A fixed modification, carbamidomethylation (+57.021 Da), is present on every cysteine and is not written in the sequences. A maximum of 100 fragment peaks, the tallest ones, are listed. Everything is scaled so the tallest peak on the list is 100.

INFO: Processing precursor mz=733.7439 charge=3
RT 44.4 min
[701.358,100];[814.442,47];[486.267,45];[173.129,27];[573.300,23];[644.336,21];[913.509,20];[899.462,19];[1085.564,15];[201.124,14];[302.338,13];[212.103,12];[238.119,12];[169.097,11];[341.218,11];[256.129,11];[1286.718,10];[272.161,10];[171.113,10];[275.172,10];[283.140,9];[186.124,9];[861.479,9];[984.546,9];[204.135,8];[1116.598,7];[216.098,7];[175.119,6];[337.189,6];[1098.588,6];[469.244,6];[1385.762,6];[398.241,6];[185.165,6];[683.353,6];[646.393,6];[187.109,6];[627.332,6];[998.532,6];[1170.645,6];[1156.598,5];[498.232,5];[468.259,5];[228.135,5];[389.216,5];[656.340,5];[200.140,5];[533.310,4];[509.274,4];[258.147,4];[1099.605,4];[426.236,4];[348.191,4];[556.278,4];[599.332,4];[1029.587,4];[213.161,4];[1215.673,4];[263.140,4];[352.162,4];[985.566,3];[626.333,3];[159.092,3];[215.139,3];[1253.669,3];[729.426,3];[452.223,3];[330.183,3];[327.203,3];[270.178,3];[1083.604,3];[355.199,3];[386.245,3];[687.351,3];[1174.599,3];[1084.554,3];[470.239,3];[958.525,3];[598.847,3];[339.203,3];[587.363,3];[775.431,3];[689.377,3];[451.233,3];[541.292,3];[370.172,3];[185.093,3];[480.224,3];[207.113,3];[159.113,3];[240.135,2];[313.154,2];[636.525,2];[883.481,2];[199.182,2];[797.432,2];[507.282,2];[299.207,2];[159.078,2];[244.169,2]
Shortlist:
1. GKLSFLTNPASVAVIGASPNAGK | 0.99
Mods: none | Theoretical neutral mass: 2198.2059 Da | Precursor mass error: +1.8 ppm | Share of listed intensity explained: 74% | Bond coverage: 19 of 22 | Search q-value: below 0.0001 | Precursor neutral mass: 2198.210 Da
Labelled peaks: y2 = 204.135, y3 = 275.172, y4 = 389.216, y5 = 486.267, y6 = 573.300, y7 = 644.336, y8 = 701.358, y9 = 814.442, y10 = 913.509, y11 = 984.546, y12 = 1083.604, y13 = 1170.645, b2 = 186.124, b3 = 299.207, b4 = 386.245, b5 = 533.310, b6 = 646.393, b8 = 861.479, b9 = 958.525, b10 = 1029.587, b11 = 1116.598, b12 = 1215.673, b13 = 1286.718, b14 = 1385.762, b21^2 = 998.532, y2-NH3 = 187.109, y3-NH3 = 258.147, y5-NH3 = 469.244, y6-NH3 = 556.278, y7-H2O = 626.333, y8-H2O = 683.353, b2-NH3 = 169.097, b7-H2O = 729.426, b11-H2O = 1098.588, b12-H2O^2 = 599.332, int(AS) = 159.078, int(VA) = 171.113, int(LS-CO) = 173.129, int(SP) = 185.093, int(VI-CO) = 185.165, int(LS) = 201.124, int(NP) = 212.103, int(VI) = 213.161, int(LT) = 215.139, int(TN) = 216.098, int(PAS-H2O) = 238.119, int(PAS) = 256.129, int(NPA) = 283.140, int(LSF-H2O) = 330.183, int(AVIG) = 341.218, int(LSF) = 348.191, int(PASV) = 355.199, int(NPAS) = 370.172, int(LTNP) = 426.236

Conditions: Species of origin: Giardia duodenalis assemblage B. The proteins underwent trypsin digestion. The measurements used Q Exactive HF as the mass spectrometer and HCD for fragmentation.